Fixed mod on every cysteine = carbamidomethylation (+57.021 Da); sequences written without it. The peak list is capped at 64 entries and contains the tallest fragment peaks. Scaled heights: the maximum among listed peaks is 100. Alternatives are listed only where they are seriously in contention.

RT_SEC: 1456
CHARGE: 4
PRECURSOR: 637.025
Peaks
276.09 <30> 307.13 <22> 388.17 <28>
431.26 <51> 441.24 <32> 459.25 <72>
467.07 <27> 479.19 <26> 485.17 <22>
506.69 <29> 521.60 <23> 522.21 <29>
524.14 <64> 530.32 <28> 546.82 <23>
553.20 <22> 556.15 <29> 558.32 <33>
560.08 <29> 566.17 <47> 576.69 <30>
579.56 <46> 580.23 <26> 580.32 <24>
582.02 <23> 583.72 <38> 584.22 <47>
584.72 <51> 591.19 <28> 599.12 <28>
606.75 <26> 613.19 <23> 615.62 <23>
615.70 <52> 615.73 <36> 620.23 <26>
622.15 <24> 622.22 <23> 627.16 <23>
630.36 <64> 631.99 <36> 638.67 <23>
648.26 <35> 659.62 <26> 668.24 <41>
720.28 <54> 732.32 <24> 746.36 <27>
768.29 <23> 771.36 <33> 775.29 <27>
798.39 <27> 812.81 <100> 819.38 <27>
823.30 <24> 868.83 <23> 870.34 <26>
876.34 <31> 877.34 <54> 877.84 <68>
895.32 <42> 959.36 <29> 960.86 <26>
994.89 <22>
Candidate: KGSSVVAYEGQSWHDYCFHCK (prob. 90%)
Monoisotopic mass: 2544.0951 Da
Intensity explained: 34%
Backbone bonds with an ion: 6 of 20
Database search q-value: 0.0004
Peptide ends: one end was not made by the enzyme
Order taken from the database: K1-V5, A7-Y8, G10-Q11, S12-W13, H14-K21
Fragment ions:
  812.81 y12++
  459.25 b5
  877.84 y13++ iso1
  720.28 y10++
  877.34 y13++
  431.26 a5
  584.72 y8++ iso2
  584.22 y8++ iso1
  668.24 y9-NH3++
  583.72 y8++
  558.32 b6
  441.24 b5-H2O
  506.69 y7-NH3++
  530.32 a6
  775.29 y11-H2O++
  868.83 y13-NH3++

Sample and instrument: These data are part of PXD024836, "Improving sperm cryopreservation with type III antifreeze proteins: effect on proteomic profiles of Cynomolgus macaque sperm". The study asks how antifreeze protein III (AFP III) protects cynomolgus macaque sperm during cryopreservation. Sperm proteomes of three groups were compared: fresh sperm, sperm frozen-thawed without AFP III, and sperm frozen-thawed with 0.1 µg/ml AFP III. Proteins were proteolysed with trypsin. Source instrument: timsTOF Pro.